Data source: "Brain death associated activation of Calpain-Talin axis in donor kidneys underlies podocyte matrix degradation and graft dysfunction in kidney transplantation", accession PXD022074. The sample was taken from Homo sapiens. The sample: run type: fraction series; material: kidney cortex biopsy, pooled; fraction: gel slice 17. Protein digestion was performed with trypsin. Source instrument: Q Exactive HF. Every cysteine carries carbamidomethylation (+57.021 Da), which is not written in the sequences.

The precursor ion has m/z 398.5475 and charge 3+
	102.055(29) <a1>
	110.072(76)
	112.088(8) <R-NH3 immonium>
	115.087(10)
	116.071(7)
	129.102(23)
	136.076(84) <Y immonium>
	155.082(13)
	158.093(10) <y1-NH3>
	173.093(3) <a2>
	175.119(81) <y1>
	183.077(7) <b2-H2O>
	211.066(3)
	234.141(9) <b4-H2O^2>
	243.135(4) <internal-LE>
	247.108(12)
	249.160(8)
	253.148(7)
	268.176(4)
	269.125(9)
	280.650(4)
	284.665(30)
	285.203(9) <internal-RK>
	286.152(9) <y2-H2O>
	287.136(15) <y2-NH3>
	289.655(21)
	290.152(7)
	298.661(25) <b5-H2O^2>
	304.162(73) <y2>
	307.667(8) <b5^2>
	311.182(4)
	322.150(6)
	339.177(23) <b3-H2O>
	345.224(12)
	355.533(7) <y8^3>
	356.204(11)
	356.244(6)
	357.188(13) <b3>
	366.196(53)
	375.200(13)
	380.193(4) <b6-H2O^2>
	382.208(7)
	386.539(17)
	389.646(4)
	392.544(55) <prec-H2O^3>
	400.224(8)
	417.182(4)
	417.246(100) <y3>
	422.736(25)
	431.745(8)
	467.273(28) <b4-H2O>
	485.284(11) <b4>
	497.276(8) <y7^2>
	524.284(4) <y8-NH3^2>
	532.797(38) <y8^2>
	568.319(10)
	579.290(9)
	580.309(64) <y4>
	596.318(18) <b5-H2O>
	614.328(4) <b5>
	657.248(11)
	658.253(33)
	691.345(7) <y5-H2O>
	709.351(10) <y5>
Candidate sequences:
  EARKEYLER: near certain, 99%
Mods: none; Molecular formula: C51H84N16O17; Theoretical neutral mass: 1192.6200 Da; Error: +0.5 ppm; Matched intensity: 62%; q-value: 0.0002; Protein: Thiosulfate sulfurtransferase (TST, Q16762); Location: 43-51; Protein's organism: Homo sapiens; Measured neutral mass: 1192.621 Da; Order not fixed by the main ion series: none